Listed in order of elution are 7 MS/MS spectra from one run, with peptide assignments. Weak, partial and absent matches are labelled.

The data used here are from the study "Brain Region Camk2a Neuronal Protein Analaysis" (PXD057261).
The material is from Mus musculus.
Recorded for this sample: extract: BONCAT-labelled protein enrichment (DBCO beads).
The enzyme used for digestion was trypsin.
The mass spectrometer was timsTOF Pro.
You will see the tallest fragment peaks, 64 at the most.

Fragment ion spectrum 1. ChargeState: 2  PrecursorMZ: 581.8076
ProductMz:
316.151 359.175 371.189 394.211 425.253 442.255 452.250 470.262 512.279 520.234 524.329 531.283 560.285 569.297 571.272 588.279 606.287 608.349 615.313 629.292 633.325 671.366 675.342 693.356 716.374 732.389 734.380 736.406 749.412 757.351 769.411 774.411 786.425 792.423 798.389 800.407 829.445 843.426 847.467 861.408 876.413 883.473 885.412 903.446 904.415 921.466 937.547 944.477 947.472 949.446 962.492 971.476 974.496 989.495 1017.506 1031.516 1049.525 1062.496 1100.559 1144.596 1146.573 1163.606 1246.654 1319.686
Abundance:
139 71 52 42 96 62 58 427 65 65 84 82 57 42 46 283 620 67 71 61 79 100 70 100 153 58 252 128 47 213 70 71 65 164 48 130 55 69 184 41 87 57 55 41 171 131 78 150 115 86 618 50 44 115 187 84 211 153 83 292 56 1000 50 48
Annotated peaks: b3 (316.151), y6-NH3++ (359.175), y3 (394.211), y9++ (531.283), y5-H2O (588.279), y5 (606.287), y6-H2O (716.374), y6 (734.380), b7 (769.411), y7-H2O (829.445), y7 (847.467), y8-H2O (944.477), y8 (962.492)
Suggested sequence: TVDLKPDW[Trp->Kynurenin]GK
Confidence in the match: 0.85

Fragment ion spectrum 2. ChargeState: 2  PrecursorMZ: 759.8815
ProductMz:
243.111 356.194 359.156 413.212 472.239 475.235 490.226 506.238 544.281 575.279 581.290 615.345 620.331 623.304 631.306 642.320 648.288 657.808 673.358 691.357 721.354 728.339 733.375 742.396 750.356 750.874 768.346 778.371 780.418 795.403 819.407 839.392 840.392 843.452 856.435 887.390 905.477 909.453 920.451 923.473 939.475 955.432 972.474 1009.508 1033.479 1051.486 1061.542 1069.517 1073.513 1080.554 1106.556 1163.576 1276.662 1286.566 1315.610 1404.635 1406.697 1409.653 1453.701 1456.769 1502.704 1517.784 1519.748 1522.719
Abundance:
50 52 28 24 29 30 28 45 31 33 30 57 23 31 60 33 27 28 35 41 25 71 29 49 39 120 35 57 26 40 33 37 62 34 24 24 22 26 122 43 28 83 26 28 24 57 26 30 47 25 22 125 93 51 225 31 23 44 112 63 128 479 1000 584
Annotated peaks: b2 (243.111), b3 (356.194), b4 (413.212), y4 (506.238), precursor-H2O++ (750.874), y7 (819.407), y8 (920.451), y10 (1106.556), y11 (1163.576), y12 (1276.662)
Suggested sequence: NQIGSVTEAIQAC[Carbamidomethyl]K
Confidence in the match: 0.85

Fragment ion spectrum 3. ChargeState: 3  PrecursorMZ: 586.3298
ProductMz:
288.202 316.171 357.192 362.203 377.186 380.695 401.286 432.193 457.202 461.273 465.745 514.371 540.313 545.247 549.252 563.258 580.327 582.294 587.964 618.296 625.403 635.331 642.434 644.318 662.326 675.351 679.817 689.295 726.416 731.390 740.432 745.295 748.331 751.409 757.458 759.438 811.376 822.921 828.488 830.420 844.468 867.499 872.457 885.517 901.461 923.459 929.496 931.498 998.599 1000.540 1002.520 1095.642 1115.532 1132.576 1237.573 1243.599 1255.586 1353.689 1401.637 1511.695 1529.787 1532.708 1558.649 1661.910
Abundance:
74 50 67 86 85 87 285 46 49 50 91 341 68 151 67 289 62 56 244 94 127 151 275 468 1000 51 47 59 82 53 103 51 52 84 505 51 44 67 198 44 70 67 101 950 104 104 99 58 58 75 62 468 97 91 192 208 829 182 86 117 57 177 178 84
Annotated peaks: y2 (288.202), y3 (401.286), y4 (514.371), b6-H2O (545.247), b6 (563.258), precursor-H2O+++ (580.327), y5-NH3 (625.403), y5 (642.434), b7-H2O (644.318), b7 (662.326), y6-NH3 (740.432), y6 (757.458), y7 (828.488), a9 (844.468), y8-H2O (867.499), b9 (872.457), y8 (885.517), b10 (929.496), y9 (998.599), b11 (1000.540), y10 (1095.642), b12 (1115.532), b13 (1243.599)
Suggested sequence: LD[Dehydrated]GHGTVPLGADQILLR
Confidence in the match: 0.45
Also possible: LDGHGT[Dehydrated]VPLGADQILLR (prob. 0.40)

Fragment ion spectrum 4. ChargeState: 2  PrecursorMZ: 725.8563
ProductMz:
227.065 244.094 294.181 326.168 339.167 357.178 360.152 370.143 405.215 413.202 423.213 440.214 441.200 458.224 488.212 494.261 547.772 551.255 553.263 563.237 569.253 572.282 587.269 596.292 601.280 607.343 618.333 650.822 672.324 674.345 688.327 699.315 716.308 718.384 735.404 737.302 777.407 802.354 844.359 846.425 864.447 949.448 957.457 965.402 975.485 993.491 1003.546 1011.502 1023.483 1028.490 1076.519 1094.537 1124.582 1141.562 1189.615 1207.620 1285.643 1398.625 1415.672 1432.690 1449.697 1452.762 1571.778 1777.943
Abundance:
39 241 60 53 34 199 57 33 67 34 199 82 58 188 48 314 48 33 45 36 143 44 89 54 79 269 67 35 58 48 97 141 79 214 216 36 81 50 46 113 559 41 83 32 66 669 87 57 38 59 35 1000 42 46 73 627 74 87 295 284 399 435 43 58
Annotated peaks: b2-NH3 (227.065), b2 (244.094), y2 (294.181), b3-H2O (339.167), b3 (357.178), y3-H2O (405.215), b4-H2O (440.214), b4-NH3 (441.200), b4 (458.224), y4 (494.261), y9++ (547.772), b5-H2O (569.253), b5 (587.269), y5 (607.343), b6 (716.308), y6-NH3 (718.384), y6 (735.404), b7 (844.359), y7 (864.447), b8 (957.457), y8-H2O (975.485), y8 (993.491), b9 (1028.490), y9-H2O (1076.519), y9 (1094.537), y10-H2O (1189.615), y10 (1207.620)
Suggested sequence: DQLTEEQIAEFK
Confidence in the match: 0.99

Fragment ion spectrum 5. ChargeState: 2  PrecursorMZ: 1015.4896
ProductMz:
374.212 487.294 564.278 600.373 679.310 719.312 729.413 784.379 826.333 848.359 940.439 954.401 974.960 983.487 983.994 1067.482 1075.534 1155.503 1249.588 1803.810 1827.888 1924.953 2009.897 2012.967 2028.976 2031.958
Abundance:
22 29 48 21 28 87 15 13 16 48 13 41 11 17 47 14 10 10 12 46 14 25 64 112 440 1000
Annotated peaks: b3 (374.212), b4 (487.294), y4 (564.278), b5 (600.373), y5 (679.310), b6 (729.413), precursor-CH4SO++ (983.487), y14 (1803.810)
Suggested sequence: LLM[Oxidation]LIEM[Dioxidation]SLQMDPEYR
Confidence in the match: 0.30
Also possible: LLM[Oxidation]LIEMSLQM[Dioxidation]DPEYR (prob. 0.05)

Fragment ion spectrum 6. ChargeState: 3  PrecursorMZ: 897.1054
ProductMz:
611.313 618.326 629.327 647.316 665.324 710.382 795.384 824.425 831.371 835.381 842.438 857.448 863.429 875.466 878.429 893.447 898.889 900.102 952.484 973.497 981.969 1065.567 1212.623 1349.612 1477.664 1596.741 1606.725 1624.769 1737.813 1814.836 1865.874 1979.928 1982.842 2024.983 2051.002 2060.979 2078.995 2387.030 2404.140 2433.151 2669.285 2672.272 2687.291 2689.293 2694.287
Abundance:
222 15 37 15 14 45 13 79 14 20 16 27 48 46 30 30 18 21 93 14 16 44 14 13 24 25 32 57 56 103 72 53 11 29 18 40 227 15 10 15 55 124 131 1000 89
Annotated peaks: y5 (611.313), PYFPI internal (618.326), b5-H2O (647.316), b5 (665.324), y6 (710.382), y7 (824.425), b7-H2O (857.448), b7 (875.466), y8 (952.484), y9 (1065.567), b12 (1477.664), b13-H2O (1606.725), b14 (1737.813), y15 (1814.836), b15 (1865.874), b16 (1979.928), y17 (2024.983), a17 (2051.002), b17-H2O (2060.979), b17 (2078.995), precursor (2689.293)
Suggested sequence: EKPYFPIPEDC[Carbamidomethyl]TFIQNVPLED[Dehydrated]R
Confidence in the match: 0.25
Also possible: EKPYFPIPEDC[Carbamidomethyl]TFIQNVPLE[Dehydrated]DR (prob. 0.10)

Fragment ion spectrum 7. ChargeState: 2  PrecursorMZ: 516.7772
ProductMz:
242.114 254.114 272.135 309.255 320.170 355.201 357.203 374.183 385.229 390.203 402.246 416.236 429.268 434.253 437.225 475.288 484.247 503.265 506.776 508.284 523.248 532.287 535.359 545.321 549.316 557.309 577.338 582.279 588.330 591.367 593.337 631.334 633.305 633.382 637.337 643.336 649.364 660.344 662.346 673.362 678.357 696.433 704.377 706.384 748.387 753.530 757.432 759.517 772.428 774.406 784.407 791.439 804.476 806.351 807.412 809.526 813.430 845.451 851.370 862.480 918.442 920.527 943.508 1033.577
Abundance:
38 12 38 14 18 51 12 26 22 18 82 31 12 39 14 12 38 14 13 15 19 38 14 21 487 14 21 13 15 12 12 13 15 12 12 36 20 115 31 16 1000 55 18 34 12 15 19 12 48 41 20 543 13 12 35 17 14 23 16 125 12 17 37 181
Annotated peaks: b3 (242.114), y2-NH3 (272.135), b4 (355.201), LEF internal (390.203), y3 (402.246), b5 (484.247), y4-NH3 (532.287), y4 (549.316), y5-H2O (660.344), y5 (678.357), y6-NH3 (774.406), y6 (791.439), y7-NH3 (845.451), y7 (862.480)
Suggested sequence: [Formyl]-AAALEFLNR
Confidence in the match: 0.85